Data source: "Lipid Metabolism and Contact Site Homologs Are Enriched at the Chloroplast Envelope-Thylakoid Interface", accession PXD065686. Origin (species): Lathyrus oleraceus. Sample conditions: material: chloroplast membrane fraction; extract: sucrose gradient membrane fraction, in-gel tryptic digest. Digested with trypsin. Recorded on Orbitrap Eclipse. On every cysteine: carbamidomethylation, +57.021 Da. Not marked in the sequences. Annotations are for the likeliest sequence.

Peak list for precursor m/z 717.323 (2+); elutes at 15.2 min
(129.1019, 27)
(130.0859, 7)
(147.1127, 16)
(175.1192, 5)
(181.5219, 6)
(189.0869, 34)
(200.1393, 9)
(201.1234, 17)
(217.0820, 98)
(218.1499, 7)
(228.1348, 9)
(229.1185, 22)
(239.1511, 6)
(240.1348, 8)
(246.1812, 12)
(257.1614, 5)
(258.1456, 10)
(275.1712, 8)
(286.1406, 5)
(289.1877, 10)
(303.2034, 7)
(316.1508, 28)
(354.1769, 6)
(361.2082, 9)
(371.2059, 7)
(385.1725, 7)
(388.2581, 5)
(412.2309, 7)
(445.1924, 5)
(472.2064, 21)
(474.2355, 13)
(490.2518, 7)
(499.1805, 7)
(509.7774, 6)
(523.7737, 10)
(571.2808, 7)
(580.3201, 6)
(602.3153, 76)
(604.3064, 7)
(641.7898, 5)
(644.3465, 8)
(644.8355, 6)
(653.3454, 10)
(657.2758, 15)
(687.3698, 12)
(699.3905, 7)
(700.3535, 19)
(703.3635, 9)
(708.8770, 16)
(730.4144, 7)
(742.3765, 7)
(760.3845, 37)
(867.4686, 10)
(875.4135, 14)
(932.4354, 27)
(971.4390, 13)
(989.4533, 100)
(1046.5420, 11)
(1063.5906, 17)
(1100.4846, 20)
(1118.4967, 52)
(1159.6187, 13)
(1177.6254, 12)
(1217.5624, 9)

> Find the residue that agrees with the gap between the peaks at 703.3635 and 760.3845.
Taking the difference yields 57.0210, in agreement with glycine (G), residue mass 57.0215.

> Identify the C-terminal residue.
Lysine, K.

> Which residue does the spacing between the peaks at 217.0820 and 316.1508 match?
Gap 99.0688: valine (V), residue mass 99.0684.

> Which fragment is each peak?
989.4533 [y11], 217.0820 [b2], 602.3153 [y6], 1118.4967 [y12], 760.3845 [y8], 189.0869 [a2], 316.1508 [b3], 932.4354 [y10], 129.1019 [y1-H2O], 229.1185 [EV internal], 1100.4846 [y12-H2O], 201.1234 [y2-NH3], 147.1127 [y1], 875.4135 [y9], 971.4390 [y11-H2O], 289.1877 [y3], 1217.5624 [y13], 703.3635 [y7], 200.1393 [y2-H2O], 130.0859 [y1-NH3], 218.1499 [y2], 385.1725 [PSEA internal], 742.3765 [y8-H2O], 445.1924 [b4], 286.1406 [VEG internal]

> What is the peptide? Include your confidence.
SEVEGGDGTPSEAAK
Confidence in the match: secure
Alternative assignments: nothing close

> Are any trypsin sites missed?
No.

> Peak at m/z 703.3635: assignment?
Assignment for m/z 703.3635: y7, i.e. the last 7 residues (TPSEAAK), charge 1+.

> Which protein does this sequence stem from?
GABA/polyamine transporter (KIW84_055046, A0A9D4WX84, Pisum sativum), residues 92 to 106 (shared; other genes: 2).